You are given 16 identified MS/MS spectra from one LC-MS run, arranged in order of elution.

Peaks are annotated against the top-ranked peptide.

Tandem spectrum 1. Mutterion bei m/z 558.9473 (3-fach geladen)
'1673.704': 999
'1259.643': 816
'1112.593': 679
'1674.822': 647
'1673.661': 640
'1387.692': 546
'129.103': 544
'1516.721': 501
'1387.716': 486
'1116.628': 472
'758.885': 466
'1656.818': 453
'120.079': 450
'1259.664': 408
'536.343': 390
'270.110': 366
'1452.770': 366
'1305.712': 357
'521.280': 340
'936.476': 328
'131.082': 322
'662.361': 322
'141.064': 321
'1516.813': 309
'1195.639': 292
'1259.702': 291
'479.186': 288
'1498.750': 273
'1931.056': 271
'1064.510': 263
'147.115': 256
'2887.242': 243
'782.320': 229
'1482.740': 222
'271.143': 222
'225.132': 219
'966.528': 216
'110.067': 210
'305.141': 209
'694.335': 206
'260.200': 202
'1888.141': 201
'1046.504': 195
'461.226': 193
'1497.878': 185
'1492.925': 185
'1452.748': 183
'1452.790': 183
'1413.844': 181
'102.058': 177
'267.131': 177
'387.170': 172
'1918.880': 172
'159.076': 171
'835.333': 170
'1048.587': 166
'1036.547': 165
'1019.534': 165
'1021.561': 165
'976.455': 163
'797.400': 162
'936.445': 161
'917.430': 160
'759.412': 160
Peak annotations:
y1: 147.115
y2: 260.200
y4: 536.343
y8^2: 521.280
y9: 1112.593
y10: 1259.643
y11: 1387.692
y11^2: 694.335
y12: 1516.721
y12^2: 758.885
b2: 159.076
y1-H2O: 129.103
y7-H2O: 936.476
y9-CH4SO: 1048.587
y10-CH4SO: 1195.639
y11-CH4SO^2: 662.361
y12-CH4SO: 1452.748
y12-H2O: 1498.750
b2-H2O: 141.064
b3-H2O: 270.110
a2: 131.082
precursor: 1674.822
immonium E: 102.058
immonium F: 120.079
Matches: {"GTEQFASM[Oxidation]RDLYIK": "99%"}
Elemental formula: C73H115N19O24S

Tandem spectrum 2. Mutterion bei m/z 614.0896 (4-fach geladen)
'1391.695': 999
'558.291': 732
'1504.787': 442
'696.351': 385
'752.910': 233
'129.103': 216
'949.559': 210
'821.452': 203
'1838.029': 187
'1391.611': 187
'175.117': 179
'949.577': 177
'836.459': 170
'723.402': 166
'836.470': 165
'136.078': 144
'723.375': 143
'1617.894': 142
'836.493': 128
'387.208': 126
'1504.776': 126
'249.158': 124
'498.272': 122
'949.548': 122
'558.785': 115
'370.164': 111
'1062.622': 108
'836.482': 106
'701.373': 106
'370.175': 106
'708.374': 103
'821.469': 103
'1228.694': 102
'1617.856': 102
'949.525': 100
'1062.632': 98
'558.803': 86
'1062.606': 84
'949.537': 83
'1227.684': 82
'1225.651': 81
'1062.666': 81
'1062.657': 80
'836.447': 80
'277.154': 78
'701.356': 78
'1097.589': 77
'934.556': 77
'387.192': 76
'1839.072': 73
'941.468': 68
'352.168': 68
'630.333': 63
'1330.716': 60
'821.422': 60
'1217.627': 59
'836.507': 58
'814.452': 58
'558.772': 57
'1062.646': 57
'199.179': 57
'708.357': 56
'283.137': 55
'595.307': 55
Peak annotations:
y1: 175.117
y3: 387.192
y6: 630.333
y7: 701.356
y11^2: 558.291
y13: 1391.695
y13^2: 696.351
y14: 1504.787
y14^2: 752.910
y15: 1617.856
b5: 498.272
b6: 595.307
b7: 723.375
b8: 836.459
b9: 949.548
b10: 1062.632
b11: 1225.651
y3-NH3: 370.175
internal IY-CO: 249.158
internal IY: 277.154
internal PGQ: 283.137
immonium Y: 136.078
y11^2 isotope: 558.785
Matches: {"KPGQSPQLLIYLGSNRASGVPDR": "99%"}
Elemental formula: C107H177N33O33 | Taxon: Homo sapiens

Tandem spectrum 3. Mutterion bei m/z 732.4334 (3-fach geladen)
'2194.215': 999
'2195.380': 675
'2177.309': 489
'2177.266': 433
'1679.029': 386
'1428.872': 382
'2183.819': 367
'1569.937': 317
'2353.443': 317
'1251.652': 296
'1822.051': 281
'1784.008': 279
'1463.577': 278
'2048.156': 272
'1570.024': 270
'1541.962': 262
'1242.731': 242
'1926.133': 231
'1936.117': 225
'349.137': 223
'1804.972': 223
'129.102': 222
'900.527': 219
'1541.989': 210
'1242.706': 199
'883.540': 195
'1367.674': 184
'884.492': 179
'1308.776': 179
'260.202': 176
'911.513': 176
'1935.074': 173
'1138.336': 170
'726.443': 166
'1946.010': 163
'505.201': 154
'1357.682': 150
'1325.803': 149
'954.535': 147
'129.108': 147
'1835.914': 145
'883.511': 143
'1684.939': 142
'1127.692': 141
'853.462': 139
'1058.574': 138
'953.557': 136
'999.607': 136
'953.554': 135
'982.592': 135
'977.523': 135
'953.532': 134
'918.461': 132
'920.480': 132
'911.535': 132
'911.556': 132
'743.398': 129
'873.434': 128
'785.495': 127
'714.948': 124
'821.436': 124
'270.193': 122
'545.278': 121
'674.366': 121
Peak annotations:
y2: 260.202
y8: 953.532
y16: 1926.133
b2: 270.193
b6: 785.495
b7: 900.527
b8: 999.607
b9: 1127.692
b10: 1242.731
b13: 1569.937
b15: 1822.051
b15^2: 911.513
b16: 1936.117
y1-H2O: 129.102
y16-H2O^2: 954.535
b7-NH3: 883.511
b8-NH3: 982.592
b11-H2O: 1325.803
b15-NH3: 1804.972
a13: 1541.962
precursor-H2O^3: 726.443
Matches: {"IRLVFRDVKDTILHDNLK": "99%"}
Elemental formula: C99H167N29O27 | Taxon: Homo sapiens

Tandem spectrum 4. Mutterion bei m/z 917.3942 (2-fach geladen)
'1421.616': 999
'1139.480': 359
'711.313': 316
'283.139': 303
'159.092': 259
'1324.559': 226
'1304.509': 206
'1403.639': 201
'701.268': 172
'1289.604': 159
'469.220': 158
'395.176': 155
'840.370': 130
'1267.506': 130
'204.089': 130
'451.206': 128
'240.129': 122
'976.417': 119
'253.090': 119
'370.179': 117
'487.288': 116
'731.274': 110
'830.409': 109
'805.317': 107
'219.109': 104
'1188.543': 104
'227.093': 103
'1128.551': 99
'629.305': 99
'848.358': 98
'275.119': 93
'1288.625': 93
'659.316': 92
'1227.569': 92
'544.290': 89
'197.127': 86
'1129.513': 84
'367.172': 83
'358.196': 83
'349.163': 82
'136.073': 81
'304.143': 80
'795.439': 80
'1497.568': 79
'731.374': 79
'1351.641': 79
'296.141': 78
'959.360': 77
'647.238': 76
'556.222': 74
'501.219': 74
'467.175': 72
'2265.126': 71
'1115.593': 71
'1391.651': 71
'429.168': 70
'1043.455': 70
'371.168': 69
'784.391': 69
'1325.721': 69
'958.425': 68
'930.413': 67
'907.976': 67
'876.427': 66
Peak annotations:
y3: 370.179
y7: 848.358
y8: 976.417
y9: 1139.480
y11: 1324.559
y12: 1421.616
y12^2: 711.313
b3-H2O: 395.176
b7-H2O: 840.370
internal PGQ: 283.139
internal WPGQ: 469.220
immonium W: 159.092
Matches: {"EPWPGQYQFSEDHDV": "99%"}
Elemental formula: C83H108N20O28 | Taxon: Homo sapiens

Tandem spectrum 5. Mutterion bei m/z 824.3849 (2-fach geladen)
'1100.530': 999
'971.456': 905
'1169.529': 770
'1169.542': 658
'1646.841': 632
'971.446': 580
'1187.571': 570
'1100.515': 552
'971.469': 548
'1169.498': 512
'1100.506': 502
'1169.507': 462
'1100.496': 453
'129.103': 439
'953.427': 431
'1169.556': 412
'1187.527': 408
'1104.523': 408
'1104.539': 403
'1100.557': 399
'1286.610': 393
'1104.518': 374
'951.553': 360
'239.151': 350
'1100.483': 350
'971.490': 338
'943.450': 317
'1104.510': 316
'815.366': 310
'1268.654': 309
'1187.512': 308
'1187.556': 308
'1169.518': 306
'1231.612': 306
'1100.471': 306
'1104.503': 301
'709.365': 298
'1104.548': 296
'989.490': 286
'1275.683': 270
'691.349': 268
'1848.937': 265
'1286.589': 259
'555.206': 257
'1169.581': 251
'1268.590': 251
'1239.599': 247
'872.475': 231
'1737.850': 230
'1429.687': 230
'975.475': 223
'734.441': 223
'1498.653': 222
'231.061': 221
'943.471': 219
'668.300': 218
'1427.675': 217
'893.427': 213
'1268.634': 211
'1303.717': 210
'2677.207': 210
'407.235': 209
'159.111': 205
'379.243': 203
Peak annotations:
b4: 407.235
b8: 709.365
b10: 971.456
b11: 1100.496
b12: 1187.527
b13: 1286.610
b8-H2O: 691.349
b10-H2O: 953.427
b12-H2O: 1169.518
b13-H2O: 1268.590
b15-H2O: 1498.653
a2: 129.103
a4: 379.243
a10: 943.450
precursor-H2O^2: 815.366
Matches: {"GVLHSGSADFESVDDL": "90%"}
Elemental formula: C70H106N18O28 | Taxon: Homo sapiens

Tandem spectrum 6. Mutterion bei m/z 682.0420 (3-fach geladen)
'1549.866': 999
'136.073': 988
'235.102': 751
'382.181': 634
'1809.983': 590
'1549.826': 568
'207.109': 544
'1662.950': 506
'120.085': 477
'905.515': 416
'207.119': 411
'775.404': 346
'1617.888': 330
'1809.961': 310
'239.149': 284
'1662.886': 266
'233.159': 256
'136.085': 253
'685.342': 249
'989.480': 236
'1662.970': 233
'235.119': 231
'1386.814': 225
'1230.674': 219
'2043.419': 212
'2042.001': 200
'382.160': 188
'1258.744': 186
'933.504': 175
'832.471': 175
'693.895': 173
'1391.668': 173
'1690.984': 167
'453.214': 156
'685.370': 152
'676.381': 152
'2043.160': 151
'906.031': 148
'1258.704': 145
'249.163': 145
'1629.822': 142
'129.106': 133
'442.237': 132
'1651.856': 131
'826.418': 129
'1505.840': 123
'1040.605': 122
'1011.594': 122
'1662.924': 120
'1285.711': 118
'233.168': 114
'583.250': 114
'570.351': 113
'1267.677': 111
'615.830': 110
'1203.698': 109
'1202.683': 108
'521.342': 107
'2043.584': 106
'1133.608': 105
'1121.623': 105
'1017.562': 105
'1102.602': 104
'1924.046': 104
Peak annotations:
y6: 676.381
y11: 1258.704
y12: 1386.814
y12^2: 693.895
y13: 1549.826
y13^2: 775.404
y14: 1662.924
y15: 1809.983
y15^2: 905.515
b2: 235.102
b3: 382.181
y12-NH3^2: 685.370
a2: 207.109
internal GRLD: 442.237
immonium Y: 136.073
y15^2 isotope: 906.031
Matches: {"AYFLYQQQGRLDKLTVT": "90%"}
Elemental formula: C94H146N24O27 | Taxon: Homo sapiens

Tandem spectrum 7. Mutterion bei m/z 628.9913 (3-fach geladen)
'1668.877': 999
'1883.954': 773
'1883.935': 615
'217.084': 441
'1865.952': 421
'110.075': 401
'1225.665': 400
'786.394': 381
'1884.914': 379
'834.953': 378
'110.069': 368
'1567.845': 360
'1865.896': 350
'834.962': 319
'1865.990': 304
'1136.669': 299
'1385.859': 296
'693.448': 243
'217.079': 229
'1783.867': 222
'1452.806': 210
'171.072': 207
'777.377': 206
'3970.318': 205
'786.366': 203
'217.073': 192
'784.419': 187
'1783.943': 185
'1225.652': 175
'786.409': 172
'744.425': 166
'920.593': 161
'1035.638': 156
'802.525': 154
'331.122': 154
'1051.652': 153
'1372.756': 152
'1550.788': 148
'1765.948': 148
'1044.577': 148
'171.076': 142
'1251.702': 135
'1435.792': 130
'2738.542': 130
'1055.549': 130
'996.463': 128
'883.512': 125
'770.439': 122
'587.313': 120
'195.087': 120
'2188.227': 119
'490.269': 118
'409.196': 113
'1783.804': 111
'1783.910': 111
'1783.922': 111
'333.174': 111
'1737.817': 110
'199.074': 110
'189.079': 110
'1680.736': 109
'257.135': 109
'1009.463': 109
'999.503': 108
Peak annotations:
y7: 786.366
y9: 1055.549
y11: 1225.665
y13: 1452.806
y14: 1567.845
y14^2: 784.419
y15: 1668.877
y15^2: 834.953
y16: 1783.910
b2: 217.084
y13-NH3: 1435.792
y14-NH3: 1550.788
y16-H2O: 1765.948
b2-H2O: 199.074
b15-NH3^2: 786.409
internal TDN: 331.122
immonium H: 110.069
Matches: {"TDTDNLGIRIPVGHVDY": "90%"}
Elemental formula: C82H129N23O28 | Taxon: Homo sapiens

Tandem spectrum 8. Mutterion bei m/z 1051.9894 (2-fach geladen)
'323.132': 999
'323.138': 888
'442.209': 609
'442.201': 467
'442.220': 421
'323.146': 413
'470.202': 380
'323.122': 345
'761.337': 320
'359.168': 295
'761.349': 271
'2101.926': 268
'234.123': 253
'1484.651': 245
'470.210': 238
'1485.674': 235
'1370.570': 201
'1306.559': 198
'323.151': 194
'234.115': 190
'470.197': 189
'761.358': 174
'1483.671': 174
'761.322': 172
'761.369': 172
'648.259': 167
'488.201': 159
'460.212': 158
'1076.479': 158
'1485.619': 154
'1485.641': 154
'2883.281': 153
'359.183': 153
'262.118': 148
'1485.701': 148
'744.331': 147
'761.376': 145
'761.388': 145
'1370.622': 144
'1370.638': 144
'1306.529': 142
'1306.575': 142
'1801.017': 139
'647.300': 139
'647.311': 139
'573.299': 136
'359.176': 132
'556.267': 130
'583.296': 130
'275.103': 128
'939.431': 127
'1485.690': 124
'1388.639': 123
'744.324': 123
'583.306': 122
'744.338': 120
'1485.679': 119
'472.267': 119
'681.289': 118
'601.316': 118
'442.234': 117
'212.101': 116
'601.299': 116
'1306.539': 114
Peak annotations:
y5: 648.259
y6: 761.337
y9: 1076.479
y11: 1306.539
b4: 488.201
b5: 601.299
y6-NH3: 744.324
y13-H2O: 1484.651
y13-NH3: 1485.641
b3-H2O: 323.138
b4-H2O: 470.202
b5-H2O: 583.296
a4: 460.212
a5: 573.299
internal PNF: 359.168
internal PVTEE: 556.267
y13-H2O isotope: 1485.674
Matches: {"EPNFLPVTEEADIREDDN": "90%"}
Elemental formula: C89H135N23O36 | Taxon: Homo sapiens

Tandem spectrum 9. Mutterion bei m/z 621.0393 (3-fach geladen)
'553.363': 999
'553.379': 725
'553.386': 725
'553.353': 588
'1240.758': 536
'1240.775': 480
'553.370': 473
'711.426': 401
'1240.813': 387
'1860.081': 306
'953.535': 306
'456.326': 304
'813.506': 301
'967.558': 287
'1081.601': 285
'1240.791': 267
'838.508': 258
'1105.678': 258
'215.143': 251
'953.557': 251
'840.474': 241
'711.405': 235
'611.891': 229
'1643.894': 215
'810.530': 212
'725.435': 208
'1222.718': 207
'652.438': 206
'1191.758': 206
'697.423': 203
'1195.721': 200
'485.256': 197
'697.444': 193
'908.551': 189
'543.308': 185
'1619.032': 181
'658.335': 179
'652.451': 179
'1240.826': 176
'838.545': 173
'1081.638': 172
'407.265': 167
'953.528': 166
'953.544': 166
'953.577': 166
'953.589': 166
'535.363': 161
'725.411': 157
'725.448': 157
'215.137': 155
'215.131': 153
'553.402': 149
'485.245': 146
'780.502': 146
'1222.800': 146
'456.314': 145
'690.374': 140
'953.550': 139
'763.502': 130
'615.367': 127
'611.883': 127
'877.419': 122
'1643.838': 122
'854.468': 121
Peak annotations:
y4: 456.314
y5: 553.370
y6: 652.438
y7: 780.502
y8: 908.551
b7: 725.435
b8: 838.508
b9: 953.544
b10: 1081.601
a2: 215.137
a7: 697.444
a8: 810.530
precursor-NH3^3: 615.367
Matches: {"LELGRGVLDQQVPPLVK": "90%"}
Elemental formula: C84H145N23O24 | Taxon: Homo sapiens

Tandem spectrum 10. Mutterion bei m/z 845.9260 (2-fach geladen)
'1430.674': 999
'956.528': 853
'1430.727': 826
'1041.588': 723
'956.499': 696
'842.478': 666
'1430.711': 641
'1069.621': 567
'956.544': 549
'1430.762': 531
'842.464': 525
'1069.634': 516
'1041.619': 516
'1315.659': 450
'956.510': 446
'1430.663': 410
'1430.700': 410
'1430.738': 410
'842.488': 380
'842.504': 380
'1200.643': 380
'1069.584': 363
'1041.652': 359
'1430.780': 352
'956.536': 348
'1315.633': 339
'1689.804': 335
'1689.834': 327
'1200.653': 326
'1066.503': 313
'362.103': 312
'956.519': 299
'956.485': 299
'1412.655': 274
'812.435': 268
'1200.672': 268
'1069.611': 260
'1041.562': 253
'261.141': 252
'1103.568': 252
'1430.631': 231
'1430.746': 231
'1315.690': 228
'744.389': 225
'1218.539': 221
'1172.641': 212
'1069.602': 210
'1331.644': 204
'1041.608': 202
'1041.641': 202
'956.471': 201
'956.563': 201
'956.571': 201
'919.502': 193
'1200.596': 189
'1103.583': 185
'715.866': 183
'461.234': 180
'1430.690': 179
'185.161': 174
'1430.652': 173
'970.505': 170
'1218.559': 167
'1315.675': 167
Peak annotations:
y2: 261.141
b8: 842.478
b9: 956.519
b10: 1069.602
b11: 1200.643
b12: 1315.675
b13: 1430.690
b13^2: 715.866
a2: 185.161
a10: 1041.608
a11: 1172.641
Matches: {"IVLRGSTDNLMDDIE": "90%"}
Elemental formula: C70H119N19O27S | Taxon: Homo sapiens

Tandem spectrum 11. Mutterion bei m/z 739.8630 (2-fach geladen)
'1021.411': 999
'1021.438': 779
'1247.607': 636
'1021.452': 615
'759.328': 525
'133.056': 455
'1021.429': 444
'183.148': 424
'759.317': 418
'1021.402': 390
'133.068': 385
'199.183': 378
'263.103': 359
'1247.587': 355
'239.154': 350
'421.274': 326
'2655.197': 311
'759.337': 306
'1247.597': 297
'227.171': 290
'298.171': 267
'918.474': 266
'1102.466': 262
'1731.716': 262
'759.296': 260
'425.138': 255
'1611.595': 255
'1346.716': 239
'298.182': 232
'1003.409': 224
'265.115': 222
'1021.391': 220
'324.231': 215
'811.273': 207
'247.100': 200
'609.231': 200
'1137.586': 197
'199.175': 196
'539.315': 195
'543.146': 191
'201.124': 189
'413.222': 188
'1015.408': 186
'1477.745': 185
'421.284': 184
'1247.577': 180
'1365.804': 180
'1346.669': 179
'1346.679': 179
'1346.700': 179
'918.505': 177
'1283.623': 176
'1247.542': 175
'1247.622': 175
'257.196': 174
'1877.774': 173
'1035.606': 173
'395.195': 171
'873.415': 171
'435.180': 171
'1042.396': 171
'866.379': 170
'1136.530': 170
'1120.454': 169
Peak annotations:
y1: 133.056
y5: 609.231
y10: 1042.396
b2: 227.171
b3: 324.231
b12: 1247.577
b13: 1346.669
a2: 199.183
Matches: {"LIPISDGSSDFDVN": "90%"}
Elemental formula: C64H99N15O25 | Taxon: Homo sapiens

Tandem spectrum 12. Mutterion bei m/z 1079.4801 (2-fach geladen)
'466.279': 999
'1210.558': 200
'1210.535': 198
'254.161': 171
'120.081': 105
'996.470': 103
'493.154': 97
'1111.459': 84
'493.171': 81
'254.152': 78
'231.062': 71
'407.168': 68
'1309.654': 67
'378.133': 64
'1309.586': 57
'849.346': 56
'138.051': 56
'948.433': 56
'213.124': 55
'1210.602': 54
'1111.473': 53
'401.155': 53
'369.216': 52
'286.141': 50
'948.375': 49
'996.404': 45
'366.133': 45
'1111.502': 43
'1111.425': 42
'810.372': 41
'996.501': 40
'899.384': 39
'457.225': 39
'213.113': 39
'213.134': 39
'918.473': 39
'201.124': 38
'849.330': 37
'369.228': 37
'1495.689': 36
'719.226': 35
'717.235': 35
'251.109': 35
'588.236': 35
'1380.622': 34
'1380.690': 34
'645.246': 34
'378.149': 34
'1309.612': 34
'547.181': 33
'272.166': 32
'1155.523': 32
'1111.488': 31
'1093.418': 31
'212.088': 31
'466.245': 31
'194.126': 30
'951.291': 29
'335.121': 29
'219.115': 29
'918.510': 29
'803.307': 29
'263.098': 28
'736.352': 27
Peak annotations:
y2: 213.124
y3: 369.228
y4: 466.279
y7: 810.372
y9: 996.470
y10: 1111.459
y11: 1210.535
y12: 1309.612
y13: 1380.622
y14: 1495.689
b2: 231.062
b3: 378.133
b4: 493.154
b8: 849.330
b9: 948.375
b5-H2O: 588.236
b6-H2O: 645.246
internal PR: 254.161
internal DLG: 286.141
internal DPRP: 466.245
immonium F: 120.081
Matches: {"DDFDLGDAVVDGENDDPRPP": "90%"}
Elemental formula: C90H132N24O38 | Taxon: Homo sapiens

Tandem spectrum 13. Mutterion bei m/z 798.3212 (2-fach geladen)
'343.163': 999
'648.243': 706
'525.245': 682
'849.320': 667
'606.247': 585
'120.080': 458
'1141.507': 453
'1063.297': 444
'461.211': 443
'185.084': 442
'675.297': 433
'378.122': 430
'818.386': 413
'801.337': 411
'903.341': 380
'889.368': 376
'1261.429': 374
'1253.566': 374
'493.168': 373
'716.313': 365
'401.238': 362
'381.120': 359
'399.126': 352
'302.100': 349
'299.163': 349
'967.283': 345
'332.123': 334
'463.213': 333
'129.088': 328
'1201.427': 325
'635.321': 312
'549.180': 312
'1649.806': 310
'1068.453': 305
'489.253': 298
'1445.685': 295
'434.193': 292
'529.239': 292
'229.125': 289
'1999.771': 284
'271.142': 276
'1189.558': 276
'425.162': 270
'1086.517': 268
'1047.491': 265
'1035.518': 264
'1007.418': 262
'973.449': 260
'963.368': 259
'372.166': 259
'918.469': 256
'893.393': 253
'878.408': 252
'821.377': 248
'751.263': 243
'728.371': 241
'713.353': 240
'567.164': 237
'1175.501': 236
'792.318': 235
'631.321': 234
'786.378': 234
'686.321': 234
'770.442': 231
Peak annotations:
y5: 549.180
y6: 648.243
b3: 378.122
b4: 493.168
b5: 606.247
b8: 849.320
b10: 1047.491
y8-NH3: 801.337
immonium F: 120.080
Matches: {"DDFDLGDAVVDGEND": "90%"}
Elemental formula: C65H94N16O31 | Taxon: Homo sapiens

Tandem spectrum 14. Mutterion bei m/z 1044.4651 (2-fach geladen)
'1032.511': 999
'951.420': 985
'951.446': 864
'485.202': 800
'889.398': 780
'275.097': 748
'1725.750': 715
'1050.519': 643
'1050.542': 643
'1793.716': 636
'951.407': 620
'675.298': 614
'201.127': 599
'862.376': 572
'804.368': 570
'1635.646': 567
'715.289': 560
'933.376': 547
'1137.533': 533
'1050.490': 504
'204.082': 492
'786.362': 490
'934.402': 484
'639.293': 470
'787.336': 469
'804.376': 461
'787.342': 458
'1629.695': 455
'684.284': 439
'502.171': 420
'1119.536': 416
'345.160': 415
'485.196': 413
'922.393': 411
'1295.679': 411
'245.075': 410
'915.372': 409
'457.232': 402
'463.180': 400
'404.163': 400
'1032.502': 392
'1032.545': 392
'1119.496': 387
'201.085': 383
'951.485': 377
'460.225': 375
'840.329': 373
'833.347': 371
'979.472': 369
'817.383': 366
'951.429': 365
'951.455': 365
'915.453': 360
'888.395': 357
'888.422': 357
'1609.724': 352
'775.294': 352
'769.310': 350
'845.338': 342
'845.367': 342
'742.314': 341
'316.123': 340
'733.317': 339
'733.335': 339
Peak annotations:
y10: 951.407
b8: 804.368
b9: 951.420
b10: 1050.490
b11: 1137.533
b17: 1725.750
y5-H2O: 460.225
y8-H2O: 775.294
y10-H2O: 933.376
y16-H2O: 1629.695
b8-H2O: 786.362
b8-NH3: 787.336
b9-NH3: 934.402
b10-H2O: 1032.502
b11-H2O: 1119.496
internal DAE: 316.123
internal PTNGD: 485.202
Matches: {"APTNGDFTFVSSADAEDLSGS": "90%"}
Elemental formula: C88H130N22O37 | Taxon: Homo sapiens

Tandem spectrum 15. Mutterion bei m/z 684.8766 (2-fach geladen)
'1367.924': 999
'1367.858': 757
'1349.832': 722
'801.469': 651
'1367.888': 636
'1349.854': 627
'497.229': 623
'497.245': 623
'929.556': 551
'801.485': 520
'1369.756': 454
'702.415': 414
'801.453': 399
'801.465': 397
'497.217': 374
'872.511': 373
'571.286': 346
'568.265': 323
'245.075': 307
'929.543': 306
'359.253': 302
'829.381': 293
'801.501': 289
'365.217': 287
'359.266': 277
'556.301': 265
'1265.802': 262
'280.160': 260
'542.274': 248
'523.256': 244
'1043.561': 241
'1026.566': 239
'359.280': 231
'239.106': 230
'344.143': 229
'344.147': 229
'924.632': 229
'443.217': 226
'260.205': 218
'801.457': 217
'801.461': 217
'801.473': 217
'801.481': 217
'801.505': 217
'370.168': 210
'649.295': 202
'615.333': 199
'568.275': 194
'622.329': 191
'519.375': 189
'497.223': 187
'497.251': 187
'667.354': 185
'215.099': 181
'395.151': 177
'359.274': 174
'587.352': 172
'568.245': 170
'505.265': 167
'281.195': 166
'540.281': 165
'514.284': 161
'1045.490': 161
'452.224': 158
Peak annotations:
y2: 260.205
y3: 359.266
y6: 702.415
y7: 801.473
y8: 872.511
y9: 929.543
y10: 1043.561
b5: 497.229
b6: 568.275
b7: 667.354
y10-NH3: 1026.566
a6: 540.281
Matches: {"[Gln->pyro-Glu]-QTLNGAVDEVVLK": "99%"}
Elemental formula: C60H101N15O21 | Taxon: Homo sapiens

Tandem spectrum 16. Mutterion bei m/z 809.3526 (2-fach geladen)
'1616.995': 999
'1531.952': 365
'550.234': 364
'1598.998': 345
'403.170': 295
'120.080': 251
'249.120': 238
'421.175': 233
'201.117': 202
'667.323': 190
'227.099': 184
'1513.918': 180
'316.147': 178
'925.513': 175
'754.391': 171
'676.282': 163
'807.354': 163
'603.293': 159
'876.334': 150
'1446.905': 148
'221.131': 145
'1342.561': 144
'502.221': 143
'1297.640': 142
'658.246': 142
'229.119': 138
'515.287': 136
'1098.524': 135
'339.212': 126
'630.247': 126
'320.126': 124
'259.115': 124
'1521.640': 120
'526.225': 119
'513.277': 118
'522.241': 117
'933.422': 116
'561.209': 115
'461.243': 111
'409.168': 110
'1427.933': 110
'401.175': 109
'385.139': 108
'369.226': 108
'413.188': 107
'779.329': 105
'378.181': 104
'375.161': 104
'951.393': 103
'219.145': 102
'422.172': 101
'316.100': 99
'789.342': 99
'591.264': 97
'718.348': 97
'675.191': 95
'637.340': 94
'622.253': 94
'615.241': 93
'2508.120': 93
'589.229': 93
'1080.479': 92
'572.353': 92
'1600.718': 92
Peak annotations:
y6: 591.264
y10: 951.393
b3: 320.126
b4: 421.175
b6: 667.323
b13: 1342.561
y5-H2O: 502.221
b4-H2O: 403.170
b5-H2O: 550.234
b11-H2O: 1080.479
internal DLS: 316.147
immonium F: 120.080
b4 isotope: 422.172
Matches: {"GDFTFVSSADAEDLSG": "90%"}
Elemental formula: C69H100N16O29 | Taxon: Homo sapiens

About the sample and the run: The sample derives from Homo sapiens. Recorded for this sample: run type: fraction series; strain: IHW09063; material: HLA-homozygous B lymphoblastoid cells; medium: RPMI with 15% fetal bovine serum and sodium pyruvate; extract: HLA-DQ-bound peptides (SPVL3 antibody affinity eluate); fraction: RP-HPLC fraction 22. No protease was added before measurement. Tandem mass spectra were obtained on TripleTOF 5600.